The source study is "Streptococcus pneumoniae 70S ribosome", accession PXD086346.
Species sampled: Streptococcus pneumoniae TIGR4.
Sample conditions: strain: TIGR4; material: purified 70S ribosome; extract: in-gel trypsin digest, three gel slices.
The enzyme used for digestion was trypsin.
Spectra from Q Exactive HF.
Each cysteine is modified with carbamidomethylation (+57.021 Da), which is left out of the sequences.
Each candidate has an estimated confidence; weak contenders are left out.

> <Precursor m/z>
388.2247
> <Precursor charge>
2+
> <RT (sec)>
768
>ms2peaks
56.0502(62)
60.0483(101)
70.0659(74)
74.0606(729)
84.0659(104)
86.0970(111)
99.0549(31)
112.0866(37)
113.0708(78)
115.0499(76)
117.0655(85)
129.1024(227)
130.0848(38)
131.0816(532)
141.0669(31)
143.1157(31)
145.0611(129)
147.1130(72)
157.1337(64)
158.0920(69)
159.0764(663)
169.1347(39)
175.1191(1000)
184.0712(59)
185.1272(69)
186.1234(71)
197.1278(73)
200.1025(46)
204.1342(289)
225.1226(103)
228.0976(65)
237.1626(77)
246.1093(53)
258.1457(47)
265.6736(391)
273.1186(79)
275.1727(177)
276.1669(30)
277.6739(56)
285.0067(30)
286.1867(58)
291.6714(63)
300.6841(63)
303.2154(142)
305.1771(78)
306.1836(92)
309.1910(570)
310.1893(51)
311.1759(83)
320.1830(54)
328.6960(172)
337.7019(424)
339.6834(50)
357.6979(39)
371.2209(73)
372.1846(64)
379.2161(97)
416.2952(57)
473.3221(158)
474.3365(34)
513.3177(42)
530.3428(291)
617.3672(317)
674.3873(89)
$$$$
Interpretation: TGSGGLKR
Match confidence: 99%
Modifications: none | Error: +0.1 ppm | Share of listed intensity explained: 70% | Precursor neutral mass: 774.435 Da
Explained peaks: 74.0606: a1; 86.0970: imm L/I; 112.0866: imm R-17; 115.0499: int. GG; 117.0655: int. GS-28; 131.0816: a2; 141.0669: b2-18; 145.0611: int. GS; 158.0920: y1-17; 159.0764: b2; 175.1191: y1; 228.0976: b3-18; 237.1626: y4^2; 246.1093: b3; 265.6736: y5^2; 286.1867: y2-17; 303.2154: y2; 309.1910: y6^2; 328.6960: y7-18^2; 337.7019: y7^2; 379.2161: precursor-18^2; 416.2952: y3; 473.3221: y4; 513.3177: y5-17; 530.3428: y5; 617.3672: y6; 674.3873: y7